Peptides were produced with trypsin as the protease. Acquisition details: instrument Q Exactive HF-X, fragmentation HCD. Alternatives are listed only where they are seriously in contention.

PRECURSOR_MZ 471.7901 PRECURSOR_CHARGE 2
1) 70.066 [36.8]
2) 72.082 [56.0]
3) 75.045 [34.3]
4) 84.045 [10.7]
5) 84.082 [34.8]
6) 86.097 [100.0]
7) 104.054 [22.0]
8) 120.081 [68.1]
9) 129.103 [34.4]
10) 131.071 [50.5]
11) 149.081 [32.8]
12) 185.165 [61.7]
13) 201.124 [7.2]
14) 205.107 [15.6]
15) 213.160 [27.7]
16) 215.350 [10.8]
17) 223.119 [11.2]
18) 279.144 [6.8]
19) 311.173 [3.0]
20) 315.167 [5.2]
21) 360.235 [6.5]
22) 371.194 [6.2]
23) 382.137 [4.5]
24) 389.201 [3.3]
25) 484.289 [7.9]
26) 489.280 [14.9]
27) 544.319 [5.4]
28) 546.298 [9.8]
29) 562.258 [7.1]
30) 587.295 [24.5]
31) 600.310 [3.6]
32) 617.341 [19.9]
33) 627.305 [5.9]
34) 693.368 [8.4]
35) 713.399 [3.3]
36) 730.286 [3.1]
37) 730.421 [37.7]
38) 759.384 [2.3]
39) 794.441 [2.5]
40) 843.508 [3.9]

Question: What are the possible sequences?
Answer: VILQNLSR
Confidence in the match: confident

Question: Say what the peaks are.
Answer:
Imm-V 72.082
Imm-Q-NH3 84.045
Imm-L/I 86.097
a2+ 185.165
internal-LS 201.124
b2+ 213.160
internal-NLS 315.167
y4+ 489.280
y5-NH3+ 600.310
y5+ 617.341
y6-NH3+ 713.399
y6+ 730.421
y7+ 843.508

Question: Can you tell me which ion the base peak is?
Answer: m/z 86.097 represents Imm-L/I, namely the immonium ion of leucine or isoleucine.

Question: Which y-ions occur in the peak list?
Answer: y4, y5, y6 and y7.

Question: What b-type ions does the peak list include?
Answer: b2.